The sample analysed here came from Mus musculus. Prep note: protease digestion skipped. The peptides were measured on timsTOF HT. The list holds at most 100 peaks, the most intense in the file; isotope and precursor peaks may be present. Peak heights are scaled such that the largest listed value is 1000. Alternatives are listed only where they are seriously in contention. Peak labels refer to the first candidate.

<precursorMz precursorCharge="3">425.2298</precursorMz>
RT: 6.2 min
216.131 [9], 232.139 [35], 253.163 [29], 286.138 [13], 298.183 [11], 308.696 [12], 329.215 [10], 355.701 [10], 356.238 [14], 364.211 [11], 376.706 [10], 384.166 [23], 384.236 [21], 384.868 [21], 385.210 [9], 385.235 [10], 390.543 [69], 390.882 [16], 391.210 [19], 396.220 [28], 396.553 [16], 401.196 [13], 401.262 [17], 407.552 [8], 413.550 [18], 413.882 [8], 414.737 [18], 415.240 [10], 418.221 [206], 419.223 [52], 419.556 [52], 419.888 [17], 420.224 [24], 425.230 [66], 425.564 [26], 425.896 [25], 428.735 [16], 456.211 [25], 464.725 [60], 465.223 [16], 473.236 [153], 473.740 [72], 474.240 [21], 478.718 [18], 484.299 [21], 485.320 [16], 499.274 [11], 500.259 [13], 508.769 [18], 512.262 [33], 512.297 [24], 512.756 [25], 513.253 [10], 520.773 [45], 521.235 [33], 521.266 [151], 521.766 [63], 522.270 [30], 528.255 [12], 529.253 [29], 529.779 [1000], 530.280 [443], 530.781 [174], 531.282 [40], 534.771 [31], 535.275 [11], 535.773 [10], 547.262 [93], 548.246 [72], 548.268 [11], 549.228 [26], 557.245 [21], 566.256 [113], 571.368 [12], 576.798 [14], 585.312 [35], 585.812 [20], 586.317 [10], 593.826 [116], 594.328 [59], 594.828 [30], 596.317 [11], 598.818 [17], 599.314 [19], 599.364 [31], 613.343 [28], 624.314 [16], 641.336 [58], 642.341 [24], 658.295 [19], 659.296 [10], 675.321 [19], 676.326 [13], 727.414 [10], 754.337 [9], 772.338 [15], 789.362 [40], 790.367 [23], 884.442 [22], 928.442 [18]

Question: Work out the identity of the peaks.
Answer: 529.779 is y8²⁺, 530.280 is y8²⁺ iso1, 418.221 is y3, 530.781 is y8²⁺ iso2, 473.236 is y7²⁺, 521.266 is y8-NH3²⁺, 593.826 is y9²⁺, 547.262 is y4, 473.740 is y7²⁺ iso1, 425.230 is parent³⁺, 521.766 is y8-NH3²⁺ iso1, 464.725 is y7-NH3²⁺, 594.328 is y9²⁺ iso1, 419.556 is parent-NH3³⁺, 419.223 is y3 iso1, 520.773 is y8-H2O²⁺, 531.282 is y8²⁺ iso3, 789.362 is y6, 232.139 is y2, 585.312 is y9-NH3²⁺, 599.364 is b5, 522.270 is y8-NH3²⁺ iso2, 594.828 is y9²⁺ iso2, 529.253 is y4-H2O, 396.220 is y9³⁺, 425.564 is parent³⁺ iso1, 425.896 is parent³⁺ iso2, 420.224 is parent-NH3³⁺ iso2, 512.297 is int(LRNQ), 790.367 is y6 iso1, 384.236 is int(LRN), 474.240 is y7²⁺ iso2, 585.812 is y9-NH3²⁺ iso1, 675.321 is y5, 658.295 is y5-NH3, 928.442 is y7-NH3, 419.888 is parent-NH3³⁺ iso1, 428.735 is b7²⁺, 396.553 is y9³⁺ iso1, 485.320 is b4, 465.223 is y7-NH3²⁺ iso1, 772.338 is y6-NH3, 401.196 is y3-NH3, 676.326 is y5 iso1, 528.255 is int(RNQE), 571.368 is a5, 548.268 is y4 iso1, 364.211 is b6²⁺, 586.317 is y9-NH3²⁺ iso2, 727.414 is b6, 355.701 is b6-NH3²⁺, 659.296 is y5-NH3 iso1, 329.215 is b3, 216.131 is b2

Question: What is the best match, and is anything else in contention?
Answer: SKLRNQEWGR 99%